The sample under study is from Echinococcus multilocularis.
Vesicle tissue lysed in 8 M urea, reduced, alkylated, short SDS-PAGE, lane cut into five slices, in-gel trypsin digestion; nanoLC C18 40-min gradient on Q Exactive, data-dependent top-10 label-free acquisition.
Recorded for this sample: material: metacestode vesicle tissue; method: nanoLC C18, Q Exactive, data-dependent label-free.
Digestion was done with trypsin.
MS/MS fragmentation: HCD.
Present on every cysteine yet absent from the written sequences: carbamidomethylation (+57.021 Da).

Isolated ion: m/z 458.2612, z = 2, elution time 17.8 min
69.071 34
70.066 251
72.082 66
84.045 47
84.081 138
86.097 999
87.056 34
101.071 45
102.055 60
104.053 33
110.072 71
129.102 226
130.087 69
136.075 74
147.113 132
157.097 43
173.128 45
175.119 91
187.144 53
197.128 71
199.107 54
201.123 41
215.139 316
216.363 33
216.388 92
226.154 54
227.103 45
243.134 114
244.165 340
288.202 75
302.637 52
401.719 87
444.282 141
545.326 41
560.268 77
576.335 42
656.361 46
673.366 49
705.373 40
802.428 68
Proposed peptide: IEQTPSLK (99%)
PTMs: none
Matched intensity: 67%
Bonds covered: 5 of 7
Order not shown by the fragments: P5-L7
Ions assigned:
m/z 147.11: y1
m/z 444.28: y4
m/z 545.33: y5
m/z 802.43: y7
m/z 401.72: y7(2+)
m/z 243.13: b2
m/z 129.10: y1-18
m/z 130.09: y1-17
m/z 656.36: y6-17
m/z 215.14: a2
m/z 173.13: int SL-28
m/z 199.11: int TP
m/z 201.12: int SL
m/z 70.07: immonium P
m/z 84.05: immonium E-18
m/z 84.08: immonium K-17
m/z 86.10: immonium L/I
m/z 101.07: immonium Q
m/z 102.06: immonium E